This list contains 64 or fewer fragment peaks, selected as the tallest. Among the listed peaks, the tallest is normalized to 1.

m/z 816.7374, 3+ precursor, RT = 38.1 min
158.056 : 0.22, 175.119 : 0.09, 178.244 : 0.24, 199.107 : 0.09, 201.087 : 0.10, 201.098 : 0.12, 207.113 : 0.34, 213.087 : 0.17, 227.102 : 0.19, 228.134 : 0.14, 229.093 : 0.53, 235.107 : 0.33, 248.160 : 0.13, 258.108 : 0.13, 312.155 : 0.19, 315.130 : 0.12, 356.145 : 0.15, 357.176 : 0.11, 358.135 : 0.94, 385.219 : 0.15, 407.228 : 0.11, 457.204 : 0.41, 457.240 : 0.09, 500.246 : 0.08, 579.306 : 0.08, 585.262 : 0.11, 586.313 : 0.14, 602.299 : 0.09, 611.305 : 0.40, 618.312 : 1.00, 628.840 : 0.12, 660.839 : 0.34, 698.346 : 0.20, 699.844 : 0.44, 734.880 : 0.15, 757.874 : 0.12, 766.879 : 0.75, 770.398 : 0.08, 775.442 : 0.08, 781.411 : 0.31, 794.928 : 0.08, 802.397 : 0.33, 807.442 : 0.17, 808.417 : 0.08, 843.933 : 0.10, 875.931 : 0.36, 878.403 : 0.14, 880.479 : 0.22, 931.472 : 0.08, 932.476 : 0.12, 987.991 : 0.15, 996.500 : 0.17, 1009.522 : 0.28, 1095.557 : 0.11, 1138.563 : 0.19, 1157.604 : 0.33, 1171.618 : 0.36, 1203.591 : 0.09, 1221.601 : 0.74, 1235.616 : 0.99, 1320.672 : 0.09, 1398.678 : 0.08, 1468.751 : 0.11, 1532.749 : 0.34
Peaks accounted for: 248.16: y2 +TK, 385.22: y3 +H, 500.25: y4 +D, 996.50: y8, 1221.60: y10 +PQ, 611.31: y10^2, 1320.67: y11 +V, 660.84: y11^2, 1532.75: y13 +PD, 766.88: y13^2, 802.40: y14^2 +A, 875.93: y15^2 +F, 932.48: y16^2 +I, 158.06: b2 +(+43.01)-GG, 229.09: b3 +A, 358.14: b4 +E, 457.20: b5 +V, 585.26: b6 +Q, 698.35: b7 +I, 1157.60: y10-CH4SO, 1203.59: y10-H2O, 579.31: y10-CH4SO^2, 602.30: y10-H2O^2, 628.84: y11-CH4SO^2, 1468.75: y13-CH4SO, 734.88: y13-CH4SO^2, 757.87: y13-H2O^2, 770.40: y14-CH4SO^2, 843.93: y15-CH4SO^2, 987.99: y17-NH3^2, 201.10: a3, 201.09: int. AE, 213.09: int. PD, 228.13: int. VQ, 258.11: int. GAE, 312.16: int. PDV, 357.18: int. EVQ
Matches:
#1 (+43.01)-GGAEVQIFAPDVPQM(+15.99)HVIDHTK | 75%
#2 (+43.01)-GGAEVQIFAPDVP(+15.99)QMHVIDHTK | 10%
Too few site-determining ions to place the modification firmly.
Source protein: Glutamine amidotransferase-like class 1 domain-containing protein 3, mitochondrial (GATD3, P0DPI2) | Taxon: Homo sapiens | Precursor neutral mass: 2447.190 Da

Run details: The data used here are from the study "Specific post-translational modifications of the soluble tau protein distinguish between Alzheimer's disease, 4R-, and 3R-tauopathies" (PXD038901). The sample was prepared from Homo sapiens. Conditions of this sample: material: post mortem brain cortex. The protease here was trypsin. Instrument: Orbitrap Fusion Lumos (fragmentation by HCD).